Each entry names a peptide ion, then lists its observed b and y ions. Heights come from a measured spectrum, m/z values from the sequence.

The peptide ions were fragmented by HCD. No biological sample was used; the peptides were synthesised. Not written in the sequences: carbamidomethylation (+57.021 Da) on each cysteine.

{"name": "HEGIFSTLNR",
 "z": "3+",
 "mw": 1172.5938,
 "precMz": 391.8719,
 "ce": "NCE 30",
 "m_z": [175.119,201.627,267.109,289.162,324.130,402.246,437.214,503.294,584.283,590.326],
 "y": [0.25,0.02,0.37,0.38,0.41,0.55,1.00,0.44,0.19,0.52],
 "assignment": ["y1","y3²⁺","b2","y2","b3","y3","b4","y4","b5","y5"]}

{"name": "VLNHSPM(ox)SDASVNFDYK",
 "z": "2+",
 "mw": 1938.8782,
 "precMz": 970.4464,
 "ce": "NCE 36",
 "m_z": [147.113,213.160,310.176,327.203,425.203,464.262,499.224,534.743,551.294,572.271,686.314,695.303,785.383,795.382,872.415,943.452,997.441,1058.479,1068.478,1145.511,1155.510,1389.599],
 "y": [0.40,0.17,1.00,0.09,0.28,0.22,0.07,0.04,0.50,0.18,0.45,0.03,0.12,0.03,0.13,0.16,0.05,0.05,0.04,0.08,0.07,0.08],
 "assignment": ["y1","b2","y2","b3","y3","b4","b9²⁺","b10²⁺","b5","y4","y5","y12²⁺","y6","b7","y7","y8","b9","y9","b10","y10","b11","y12"]}

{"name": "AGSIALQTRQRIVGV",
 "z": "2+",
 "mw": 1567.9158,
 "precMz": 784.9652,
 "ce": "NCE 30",
 "m_z": [118.086,216.098,274.176,329.182,400.219,591.839,648.381,671.420,697.915,726.426,898.510],
 "y": [0.15,0.28,0.19,0.29,0.44,1.00,0.27,0.47,0.43,0.59,0.38],
 "assignment": ["y1","b3","y3","b4","b5","b11²⁺","b12²⁺","y6","b13²⁺","b14²⁺","b9"]}

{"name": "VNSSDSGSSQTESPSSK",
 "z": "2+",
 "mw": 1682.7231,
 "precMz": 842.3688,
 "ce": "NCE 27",
 "m_z": [214.119,234.145,301.151,321.177,388.183,418.230,503.210,505.262,590.242,634.304,734.295,735.352,735.813,792.835,863.411,949.386,950.443,1037.475,1094.496,1179.476,1181.528,1296.555,1383.587,1470.619,1584.662],
 "y": [0.52,0.07,0.21,0.08,0.06,1.00,0.15,0.84,0.08,0.17,0.09,0.43,0.40,0.25,0.15,0.09,0.42,0.25,0.54,0.10,0.57,0.35,0.34,0.54,0.09],
 "assignment": ["b2","y2","b3","y3","b4","y4","b5","y5","b6","y6","b8","y7","y15²⁺","y16²⁺","y8","b10","y9","y10","y11","b12","y12","y13","y14","y15","y16"]}

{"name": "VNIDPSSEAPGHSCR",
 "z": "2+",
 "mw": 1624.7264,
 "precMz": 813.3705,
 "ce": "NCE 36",
 "m_z": [214.119,559.241,650.273,713.315,784.352,1000.427,1087.458,1184.511,1299.538],
 "y": [0.73,0.12,0.14,0.76,0.36,0.28,0.26,1.00,0.12],
 "assignment": ["b2","y4","y12²⁺","y6","y7","y9","y10","y11","y12"]}

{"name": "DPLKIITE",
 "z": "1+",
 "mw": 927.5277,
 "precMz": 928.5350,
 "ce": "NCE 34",
 "m_z": [148.060,213.087,249.108,326.171,362.192,454.266,567.350,603.371,680.434,716.455,781.482,813.508],
 "y": [0.02,0.26,0.04,0.63,0.01,0.61,1.00,0.17,0.31,0.01,0.08,0.10],
 "assignment": ["y1","b2","y2","b3","y3","b4","b5","y5","b6","y6","b7","y7"]}

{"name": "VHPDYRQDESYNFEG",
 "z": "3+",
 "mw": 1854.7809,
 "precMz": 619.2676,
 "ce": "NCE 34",
 "m_z": [205.082,237.135,352.150,449.214,506.236,570.757,614.273,695.805,752.826,826.360,1390.602,1504.645],
 "y": [0.04,1.00,0.02,0.02,0.02,0.05,0.17,0.12,0.18,0.02,0.02,0.01],
 "assignment": ["y2","b2","y3","b4","b8²⁺","b9²⁺","b10²⁺","b11²⁺","b12²⁺","b13²⁺","b11","b12"]}

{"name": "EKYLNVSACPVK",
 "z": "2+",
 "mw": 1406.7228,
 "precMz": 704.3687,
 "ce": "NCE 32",
 "m_z": [147.113,246.181,258.145,343.234,421.208,503.265,534.292,574.302,575.800,631.316,639.847,648.335,661.334,747.404,760.402,834.436,874.445,905.473,987.529,1065.503,1150.593,1261.625],
 "y": [0.22,0.06,0.30,0.71,0.60,0.33,0.16,0.20,0.01,0.09,0.18,0.04,0.93,0.06,0.51,0.01,1.00,0.04,0.84,0.11,0.99,0.02],
 "assignment": ["y1","y2","b2","y3","b3","y4","b4","y5","y10²⁺","b11²⁺","y11²⁺","b5","y6","b6","y7","b7","y8","b8","y9","b9","y10","b11"]}

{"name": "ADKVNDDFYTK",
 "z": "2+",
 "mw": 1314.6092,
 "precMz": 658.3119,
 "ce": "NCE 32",
 "m_z": [147.113,187.071,248.160,315.166,379.669,411.224,414.235,453.204,528.278,558.292,565.280,585.259,622.793,643.305,673.319,758.332,788.346,902.389,905.400,1001.457,1068.463,1129.552,1169.511,1244.579],
 "y": [0.41,0.10,0.75,0.24,0.01,0.43,0.66,0.01,0.07,0.40,0.65,0.02,0.20,0.08,0.26,0.10,0.20,1.00,0.10,0.69,0.05,0.06,0.02,0.01],
 "assignment": ["y1","b2","y2","b3","b7²⁺","y3","b4","b8²⁺","b5","y4","y9²⁺","b10²⁺","y10²⁺","b6","y5","b7","y6","y7","b8","y8","b9","y9","b10","y10"]}

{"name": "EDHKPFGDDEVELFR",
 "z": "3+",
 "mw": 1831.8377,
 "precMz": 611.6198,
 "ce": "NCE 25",
 "m_z": [175.119,218.139,245.077,282.661,322.187,332.195,377.680,382.136,396.716,406.190,435.271,454.230,463.704,510.231,521.217,564.314,585.739,607.283,613.788,635.273,662.314,663.382,699.794,726.362,754.352,756.336,792.425,794.891,811.373,829.870,852.405,907.452,926.400,1022.479,1041.427,1079.500,1170.470,1269.538,1323.622],
 "y": [0.12,0.01,0.08,0.01,0.14,0.09,0.05,0.08,0.01,0.02,0.30,0.02,0.14,0.07,0.23,1.00,0.46,0.01,0.01,0.31,0.20,0.54,0.13,0.21,0.02,0.05,0.19,0.13,0.02,0.01,0.02,0.16,0.04,0.03,0.02,0.07,0.05,0.01,0.02],
 "assignment": ["y1","y3²⁺","b2","y4²⁺","y2","y5²⁺","b6²⁺","b3","y6²⁺","b7²⁺","y3","y7²⁺","b8²⁺","b4","b9²⁺","y4","b10²⁺","b5","y10²⁺","b11²⁺","y11²⁺","y5","b12²⁺","y12²⁺","b6","b13²⁺","y6","y13²⁺","b7","b14²⁺","y14²⁺","y7","b8","y8","b9","y9","b10","b11","y11"]}